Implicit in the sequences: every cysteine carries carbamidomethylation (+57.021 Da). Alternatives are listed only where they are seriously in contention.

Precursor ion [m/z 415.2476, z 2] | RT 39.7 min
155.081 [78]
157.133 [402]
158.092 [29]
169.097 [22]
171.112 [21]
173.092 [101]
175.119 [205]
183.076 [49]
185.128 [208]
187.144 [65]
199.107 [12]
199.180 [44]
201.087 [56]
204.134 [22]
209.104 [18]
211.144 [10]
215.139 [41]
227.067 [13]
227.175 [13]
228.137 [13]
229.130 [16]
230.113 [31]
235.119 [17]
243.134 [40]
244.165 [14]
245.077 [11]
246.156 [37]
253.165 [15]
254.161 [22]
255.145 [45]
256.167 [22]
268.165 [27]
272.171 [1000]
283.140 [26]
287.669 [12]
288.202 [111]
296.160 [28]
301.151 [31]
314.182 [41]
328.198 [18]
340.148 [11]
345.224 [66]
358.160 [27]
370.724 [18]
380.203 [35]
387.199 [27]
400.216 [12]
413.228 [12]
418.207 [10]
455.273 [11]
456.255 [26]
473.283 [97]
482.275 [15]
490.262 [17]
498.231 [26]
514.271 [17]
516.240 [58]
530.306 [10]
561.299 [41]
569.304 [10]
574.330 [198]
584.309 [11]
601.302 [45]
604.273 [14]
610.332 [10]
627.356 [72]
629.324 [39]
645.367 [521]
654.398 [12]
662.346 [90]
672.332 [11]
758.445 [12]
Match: ALATQVAR
Confidence: 0.99
Modifications: none
Molecular formula: C35H64N12O11
Calculated monoisotopic mass: 828.4818 Da
Intensity explained: 51%
Bonds covered: 7 of 7
Protein match: Aminotransferase, DegT/DnrJ/EryC1/StrS family (SPO2795, Q5LPQ3)
Species: Ruegeria pomeroyi
Stretches of unproven order: none
Peak annotations: 155.081 internal AT-18, 157.133 a2, 158.092 y1-17, 171.112 internal VA, 173.092 internal AT, 175.119 y1, 185.128 b2, 229.130 y2-17, 230.113 internal TQ, 246.156 y2, 256.167 b3, 283.140 internal ATQ-18, 287.669 y5(2+), 301.151 internal ATQ, 314.182 y6-18(2+), 328.198 y3-17, 345.224 y3, 370.724 y7-18(2+), 400.216 internal ATQV, 455.273 y4-18, 456.255 y4-17, 473.283 y4, 574.330 y5, 627.356 y6-18, 645.367 y6, 758.445 y7

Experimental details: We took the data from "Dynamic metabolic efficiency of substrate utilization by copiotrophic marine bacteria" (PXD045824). Species in the dataset: Alteromonas macleodii and Ruegeria pomeroyi DSS-3. Sample conditions: strain: DSS-3; material: cells; medium: acetate. Cleaved with trypsin. The instrument in this experiment was Orbitrap Fusion.